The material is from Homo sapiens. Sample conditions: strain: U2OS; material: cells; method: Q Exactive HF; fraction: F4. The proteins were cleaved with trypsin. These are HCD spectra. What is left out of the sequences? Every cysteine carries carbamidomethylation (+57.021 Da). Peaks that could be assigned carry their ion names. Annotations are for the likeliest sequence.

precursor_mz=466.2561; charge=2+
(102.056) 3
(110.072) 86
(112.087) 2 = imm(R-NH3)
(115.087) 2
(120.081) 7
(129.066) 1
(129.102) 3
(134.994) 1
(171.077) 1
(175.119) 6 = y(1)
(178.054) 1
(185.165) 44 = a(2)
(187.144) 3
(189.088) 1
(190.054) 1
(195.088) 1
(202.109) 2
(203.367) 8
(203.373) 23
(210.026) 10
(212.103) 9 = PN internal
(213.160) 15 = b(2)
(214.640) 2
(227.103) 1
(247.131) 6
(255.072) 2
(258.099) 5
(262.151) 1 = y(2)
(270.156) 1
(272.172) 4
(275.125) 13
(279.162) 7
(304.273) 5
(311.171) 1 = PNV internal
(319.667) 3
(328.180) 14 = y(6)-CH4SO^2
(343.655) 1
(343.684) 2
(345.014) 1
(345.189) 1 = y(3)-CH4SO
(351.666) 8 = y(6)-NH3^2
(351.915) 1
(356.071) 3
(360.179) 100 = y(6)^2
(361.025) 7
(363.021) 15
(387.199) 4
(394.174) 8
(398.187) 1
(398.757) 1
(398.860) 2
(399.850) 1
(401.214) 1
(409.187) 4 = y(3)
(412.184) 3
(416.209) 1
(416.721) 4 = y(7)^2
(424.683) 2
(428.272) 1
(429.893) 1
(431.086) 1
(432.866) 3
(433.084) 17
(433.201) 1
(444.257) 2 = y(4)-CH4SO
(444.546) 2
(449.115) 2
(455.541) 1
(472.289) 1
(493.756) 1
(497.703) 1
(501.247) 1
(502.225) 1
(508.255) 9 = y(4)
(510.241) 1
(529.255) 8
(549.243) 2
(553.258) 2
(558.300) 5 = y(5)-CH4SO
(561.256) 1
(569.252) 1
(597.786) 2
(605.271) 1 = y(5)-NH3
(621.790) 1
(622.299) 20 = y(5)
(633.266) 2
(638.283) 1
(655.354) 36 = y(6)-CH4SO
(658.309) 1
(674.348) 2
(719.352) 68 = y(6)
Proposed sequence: VLPNVM(+15.99)SR
Chance of being right: 0.99
PTMs: oxidation on M6; Molecular formula: C39H70N12O12S; Explained intensity: 52%; From protein: Sal-like protein 4 (SALL4, Q9UJQ4); Residues: 322-329; Taxon: Homo sapiens; Neutral mass: 930.498 Da